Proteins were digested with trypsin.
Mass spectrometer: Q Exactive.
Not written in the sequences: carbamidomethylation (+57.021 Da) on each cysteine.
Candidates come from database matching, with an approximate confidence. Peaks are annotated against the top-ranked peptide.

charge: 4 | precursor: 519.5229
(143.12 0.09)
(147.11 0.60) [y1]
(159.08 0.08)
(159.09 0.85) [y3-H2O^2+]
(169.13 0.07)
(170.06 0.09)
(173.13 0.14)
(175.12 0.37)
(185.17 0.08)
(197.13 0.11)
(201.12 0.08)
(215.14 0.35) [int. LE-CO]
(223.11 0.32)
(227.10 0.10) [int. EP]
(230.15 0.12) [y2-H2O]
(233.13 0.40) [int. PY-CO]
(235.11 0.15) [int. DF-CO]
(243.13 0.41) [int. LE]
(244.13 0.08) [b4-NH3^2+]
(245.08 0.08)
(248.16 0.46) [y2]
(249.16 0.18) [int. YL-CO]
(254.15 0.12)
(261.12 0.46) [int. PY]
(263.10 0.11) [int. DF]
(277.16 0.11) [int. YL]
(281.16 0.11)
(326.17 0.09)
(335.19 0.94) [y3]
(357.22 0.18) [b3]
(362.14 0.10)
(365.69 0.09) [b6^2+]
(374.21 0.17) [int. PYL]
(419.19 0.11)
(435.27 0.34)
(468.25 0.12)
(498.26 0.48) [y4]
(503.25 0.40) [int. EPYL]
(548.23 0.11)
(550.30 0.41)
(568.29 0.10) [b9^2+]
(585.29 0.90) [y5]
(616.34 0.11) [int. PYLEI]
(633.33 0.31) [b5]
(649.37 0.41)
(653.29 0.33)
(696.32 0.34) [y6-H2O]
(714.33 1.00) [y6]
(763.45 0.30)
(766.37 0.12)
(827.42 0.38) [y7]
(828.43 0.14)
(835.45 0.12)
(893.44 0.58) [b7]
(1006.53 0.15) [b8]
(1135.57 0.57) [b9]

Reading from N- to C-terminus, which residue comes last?
Residue: lysine (K).

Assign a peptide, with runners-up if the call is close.
  LKDFEPYLEILESYSTK (very strong, 99%)

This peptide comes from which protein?
Sphingosine-1-phosphate lyase 1 (Sgpl1, Q8R0X7), residues 9 to 25.